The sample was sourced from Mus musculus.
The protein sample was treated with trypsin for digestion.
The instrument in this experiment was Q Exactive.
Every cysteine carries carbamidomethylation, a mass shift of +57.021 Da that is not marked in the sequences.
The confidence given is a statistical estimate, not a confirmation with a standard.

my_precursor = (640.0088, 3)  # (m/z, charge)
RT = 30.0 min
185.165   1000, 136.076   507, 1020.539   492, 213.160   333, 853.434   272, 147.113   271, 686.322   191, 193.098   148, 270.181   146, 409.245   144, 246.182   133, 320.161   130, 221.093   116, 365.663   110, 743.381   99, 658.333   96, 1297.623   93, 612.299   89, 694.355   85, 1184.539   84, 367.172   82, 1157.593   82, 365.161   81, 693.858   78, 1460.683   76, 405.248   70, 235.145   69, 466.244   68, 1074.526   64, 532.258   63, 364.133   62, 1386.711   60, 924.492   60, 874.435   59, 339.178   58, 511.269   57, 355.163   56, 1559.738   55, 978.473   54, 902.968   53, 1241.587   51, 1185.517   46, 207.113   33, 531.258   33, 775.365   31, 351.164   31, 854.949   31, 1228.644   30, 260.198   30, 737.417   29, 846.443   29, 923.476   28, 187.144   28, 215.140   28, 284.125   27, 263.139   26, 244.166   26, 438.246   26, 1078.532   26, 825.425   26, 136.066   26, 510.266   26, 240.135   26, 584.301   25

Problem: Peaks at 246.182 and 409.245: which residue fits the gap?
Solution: The gap equals 163.063 and corresponds to tyrosine (Y), which has a residue mass of 163.063.

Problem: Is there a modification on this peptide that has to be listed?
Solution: No, nothing to report.

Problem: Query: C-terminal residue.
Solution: The residue is lysine (K).

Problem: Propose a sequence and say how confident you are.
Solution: IVGYVGTAHPGEASGIYVK [secure]

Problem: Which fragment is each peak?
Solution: imm(Y) 136.08; y1+ 147.11; a2+ 185.17; internal-GY-CO 193.10; b2+ 213.16; internal-GY 221.09; internal-YV-CO 235.15; y2+ 246.18; internal-YV 263.14; b3+ 270.18; internal-PGE 284.13; internal-VGY 320.16; internal-PGEA 355.16; internal-GTAH 367.17; y3+ 409.25; y14++ 693.86; y14++ isotope 694.36; y7+ 737.42; y15++ 743.38; y17++ 853.43; y18++ 902.97; y9+ 923.48; y10+ 1020.54; y11+ 1157.59; y12+ 1228.64; y14+ 1386.71

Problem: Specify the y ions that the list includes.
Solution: y1, y2, y3, y7, y9, y10, y11, y12, y14, y15, y17 and y18.

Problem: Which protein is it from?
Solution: InaD-like protein (Patj, Q63ZW7), residues 380 to 398.